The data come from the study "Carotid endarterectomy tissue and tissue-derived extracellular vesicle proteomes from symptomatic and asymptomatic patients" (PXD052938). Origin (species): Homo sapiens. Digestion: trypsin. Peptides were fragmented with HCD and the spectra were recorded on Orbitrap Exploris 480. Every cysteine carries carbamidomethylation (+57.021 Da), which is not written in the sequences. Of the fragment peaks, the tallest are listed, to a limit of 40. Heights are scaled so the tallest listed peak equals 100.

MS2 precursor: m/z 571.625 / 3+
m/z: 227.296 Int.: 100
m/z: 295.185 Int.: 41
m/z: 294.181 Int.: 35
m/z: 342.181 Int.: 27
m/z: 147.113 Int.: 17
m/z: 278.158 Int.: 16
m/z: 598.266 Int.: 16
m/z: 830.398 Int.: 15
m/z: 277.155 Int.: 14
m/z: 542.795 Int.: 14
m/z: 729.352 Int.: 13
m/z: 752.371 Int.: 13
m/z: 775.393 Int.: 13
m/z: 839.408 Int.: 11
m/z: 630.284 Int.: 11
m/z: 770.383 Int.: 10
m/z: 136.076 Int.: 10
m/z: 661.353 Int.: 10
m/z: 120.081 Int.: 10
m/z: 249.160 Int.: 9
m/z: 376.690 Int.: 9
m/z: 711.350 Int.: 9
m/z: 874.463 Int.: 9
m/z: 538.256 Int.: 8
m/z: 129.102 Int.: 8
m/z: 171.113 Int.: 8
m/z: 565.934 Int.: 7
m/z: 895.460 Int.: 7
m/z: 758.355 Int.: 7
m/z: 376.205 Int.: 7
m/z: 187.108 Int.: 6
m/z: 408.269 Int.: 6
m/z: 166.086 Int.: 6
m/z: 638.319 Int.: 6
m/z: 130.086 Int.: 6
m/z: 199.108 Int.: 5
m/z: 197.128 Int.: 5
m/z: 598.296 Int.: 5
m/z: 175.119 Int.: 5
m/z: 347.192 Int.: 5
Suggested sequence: AHLM(ox)EIQVNGGTVAEK
Reliability: 40%
Other contenders: something else (60%)
Fragment matches:
129.10 → y1-H2O
130.09 → y1-NH3
147.11 → y1
347.19 → y3
598.27 → b5
661.35 → y7
711.35 → b6
775.39 → y8
839.41 → b7
874.46 → y9